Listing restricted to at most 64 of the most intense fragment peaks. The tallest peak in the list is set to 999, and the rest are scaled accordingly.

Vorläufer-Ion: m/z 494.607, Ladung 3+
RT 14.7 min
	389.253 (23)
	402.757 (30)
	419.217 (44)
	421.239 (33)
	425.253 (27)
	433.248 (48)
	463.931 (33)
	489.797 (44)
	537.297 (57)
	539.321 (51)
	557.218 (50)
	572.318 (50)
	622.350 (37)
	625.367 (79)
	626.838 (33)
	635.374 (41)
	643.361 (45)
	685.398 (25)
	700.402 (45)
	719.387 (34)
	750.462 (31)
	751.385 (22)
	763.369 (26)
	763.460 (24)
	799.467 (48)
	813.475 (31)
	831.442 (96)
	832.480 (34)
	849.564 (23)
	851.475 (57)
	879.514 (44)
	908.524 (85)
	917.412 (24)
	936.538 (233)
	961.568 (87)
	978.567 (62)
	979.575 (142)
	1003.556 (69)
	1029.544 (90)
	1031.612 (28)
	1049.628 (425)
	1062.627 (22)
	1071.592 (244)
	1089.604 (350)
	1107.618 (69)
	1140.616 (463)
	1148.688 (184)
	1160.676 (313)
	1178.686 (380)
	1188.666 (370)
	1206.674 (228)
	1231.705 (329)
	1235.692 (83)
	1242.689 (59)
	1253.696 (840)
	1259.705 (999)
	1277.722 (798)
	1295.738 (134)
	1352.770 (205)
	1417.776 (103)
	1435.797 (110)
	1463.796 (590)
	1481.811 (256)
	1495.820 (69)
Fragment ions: y6 at 719.387 | y8 +RK at 1003.556 | y9 +H at 1140.616 | y10 +I at 1253.696 | y11 +V at 1352.770 | b5 at 635.374 | b6 +K at 763.460 | b8 +SK at 978.567 | b8²⁺ at 489.797 | b9 +E at 1107.618 | b10 +V at 1206.674 | b11 +A at 1277.722 | y10-H2O at 1235.692 | b7-H2O at 832.480 | b8-NH3 at 961.568 | b9-H2O at 1089.604 | b10-H2O at 1188.666 | b11-H2O at 1259.705 | a10 at 1178.686 | precursor at 1481.811
Assignment: EVIHRKSKEVAW
Match confidence: 99%
Modifications: none
Theoretical neutral mass: 1480.8150 Da
Matched intensity: 56%
Backbone bonds with an ion: 10 of 11
Protein match: Peroxisomal acyl-coenzyme A oxidase 1 (ACOX1, Q15067)
Taxon: Homo sapiens
Order taken from the database: S7-K8

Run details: The sample analysed here came from Homo sapiens. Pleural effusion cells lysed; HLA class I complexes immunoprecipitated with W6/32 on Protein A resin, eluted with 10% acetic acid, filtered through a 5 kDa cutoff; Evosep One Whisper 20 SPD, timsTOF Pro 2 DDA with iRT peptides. Sample details: material: pleural effusion cells; clinical group: epithelioid malignant pleural mesothelioma; extract: HLA class I peptides (W6/32 immunoprecipitation). Prep note: protease digestion skipped. MS instrument: Bruker Daltonics timsTOF series.